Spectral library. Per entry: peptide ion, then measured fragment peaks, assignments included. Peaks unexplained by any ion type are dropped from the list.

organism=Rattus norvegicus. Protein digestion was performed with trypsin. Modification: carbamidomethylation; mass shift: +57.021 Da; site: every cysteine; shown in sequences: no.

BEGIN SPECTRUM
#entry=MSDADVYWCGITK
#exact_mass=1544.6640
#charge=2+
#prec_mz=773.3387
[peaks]
#1 (104.053 100) <immonium M>
#2 (129.102 44) <y_1-H2O>
#3 (130.086 19) <y_1-NH3>
#4 (133.043 11) <immonium C(cam)>
#5 (136.075 43) <immonium Y>
#6 (147.112 25) <y_1>
#7 (159.091 60) <immonium W>
#8 (191.084 37) <a_2>
#9 (201.069 15) <b_2-H2O>
#10 (219.079 22) <b_2>
#11 (248.160 40) <y_2>
#12 (274.102 12) <internal SDA>
#13 (302.097 21) <internal DAD>
#14 (316.095 18) <b_3-H2O>
#15 (331.142 17) <internal CGI>
#16 (334.106 32) <b_3>
#17 (389.129 23) <internal SDAD>
#18 (404.138 12) <internal WCG>
#19 (418.265 28) <y_4>
#20 (578.295 36) <y_5>
#21 (764.375 25) <y_6>
#22 (927.437 30) <y_7>
#23 (1141.530 11) <y_9>
END SPECTRUM
Confidence in the match: confident

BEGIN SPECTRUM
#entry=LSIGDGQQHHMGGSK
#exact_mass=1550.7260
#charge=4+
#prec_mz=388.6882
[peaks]
#1 (101.071 8) <immonium Q>
#2 (101.108 2) <immonium K>
#3 (104.053 3) <immonium M>
#4 (110.071 20) <immonium H>
#5 (127.050 11) <internal GS-H2O>
#6 (129.102 62) <y_1-H2O>
#7 (130.086 14) <y_1-NH3>
#8 (145.061 5) <internal GS>
#9 (147.113 17) <y_1>
#10 (173.055 8) <internal GD>
#11 (173.128 100) <a_2>
#12 (183.112 3) <b_2-H2O>
#13 (186.087 4) <internal GQ>
#14 (201.123 12) <b_2>
#15 (216.134 4) <y_2-H2O>
#16 (230.076 2) <internal GDG>
#17 (234.144 5) <y_2>
#18 (247.130 3) <internal HH-CO>
#19 (269.106 3) <internal HM>
#20 (275.125 5) <internal HH>
#21 (291.165 4) <y_3>
#22 (348.187 15) <y_4>
#23 (479.227 12) <y_5>
#24 (533.745 8) <y_10++>
#25 (611.260 3) <y_12-NH3++>
#26 (616.286 12) <y_6>
#27 (619.769 9) <y_12++>
#28 (753.345 6) <y_7>
#29 (864.378 3) <y_8-NH3>
#30 (881.404 3) <y_8>
END SPECTRUM
Confidence in the match: confident

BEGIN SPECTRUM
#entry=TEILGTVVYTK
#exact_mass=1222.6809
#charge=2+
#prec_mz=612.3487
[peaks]
#1 (102.056 12) <immonium E>
#2 (129.103 31) <y_1-H2O>
#3 (130.087 12) <y_1-NH3>
#4 (136.076 26) <immonium Y>
#5 (141.066 5) <internal GT-H2O>
#6 (147.113 19) <y_1>
#7 (159.077 8) <internal GT>
#8 (171.113 4) <internal LG>
#9 (199.181 9) <internal IL-CO>
#10 (201.124 5) <internal TV>
#11 (203.103 69) <a_2>
#12 (227.176 4) <internal IL>
#13 (230.150 4) <y_2-H2O>
#14 (231.098 100) <b_2>
#15 (240.135 20) <internal GTV-H2O>
#16 (248.161 15) <y_2>
#17 (258.145 7) <internal GTV>
#18 (263.139 4) <internal VY>
#19 (344.182 11) <b_3>
#20 (357.213 10) <internal GTVV>
#21 (411.224 21) <y_3>
#22 (510.293 11) <y_4>
#23 (767.430 15) <y_7>
#24 (880.512 9) <y_8>
#25 (993.596 4) <y_9>
END SPECTRUM
Confidence in the match: confident

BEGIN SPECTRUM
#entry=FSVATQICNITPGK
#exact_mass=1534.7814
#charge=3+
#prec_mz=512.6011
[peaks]
#1 (101.071 19) <immonium Q>
#2 (120.081 100) <immonium F>
#3 (129.102 39) <y_1-H2O>
#4 (130.086 16) <y_1-NH3>
#5 (133.043 33) <immonium C(cam)>
#6 (147.112 23) <y_1>
#7 (186.123 6) <y_2-H2O>
#8 (187.107 11) <y_2-NH3>
#9 (204.134 29) <y_2>
#10 (207.112 18) <a_2>
#11 (217.097 7) <b_2-H2O>
#12 (235.107 13) <b_2>
#13 (240.134 5) <internal SVA-H2O>
#14 (258.144 8) <internal SVA>
#15 (283.139 7) <internal ATQ-H2O>
#16 (283.176 7) <y_3-H2O>
#17 (301.151 5) <internal ATQ>
#18 (301.186 90) <y_3>
#19 (316.165 13) <b_3-H2O>
#20 (388.163 10) <internal ICN>
#21 (402.234 25) <y_4>
#22 (405.212 6) <b_4>
#23 (488.250 5) <b_5-H2O>
#24 (489.211 5) <internal CNIT>
#25 (629.362 7) <y_6>
#26 (789.390 8) <y_7>
END SPECTRUM
Confidence in the match: confident

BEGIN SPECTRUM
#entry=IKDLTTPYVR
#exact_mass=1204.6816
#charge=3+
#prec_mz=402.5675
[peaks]
#1 (112.087 4) <immonium R-NH3>
#2 (136.076 21) <immonium Y>
#3 (158.092 9) <y_1-NH3>
#4 (175.119 46) <y_1>
#5 (199.108 3) <internal TP>
#6 (201.123 19) <internal DL-CO>
#7 (229.118 5) <internal DL>
#8 (233.128 24) <internal PY-CO>
#9 (235.144 16) <internal YV-CO>
#10 (242.186 5) <b_2>
#11 (244.129 10) <internal KD>
#12 (257.160 12) <y_2-NH3>
#13 (261.123 17) <internal PY>
#14 (263.139 6) <internal YV>
#15 (267.655 32) <y_4++>
#16 (274.187 23) <y_2>
#17 (357.213 12) <b_3>
#18 (360.191 4) <y_6-NH3++>
#19 (413.238 5) <internal LTTP>
#20 (420.223 8) <y_3-NH3>
#21 (437.250 59) <y_3>
#22 (458.260 7) <internal KDLT>
#23 (517.276 10) <y_4-NH3>
#24 (534.303 100) <y_4>
#25 (553.334 4) <b_5-H2O>
#26 (635.352 4) <y_5>
END SPECTRUM
Confidence in the match: probable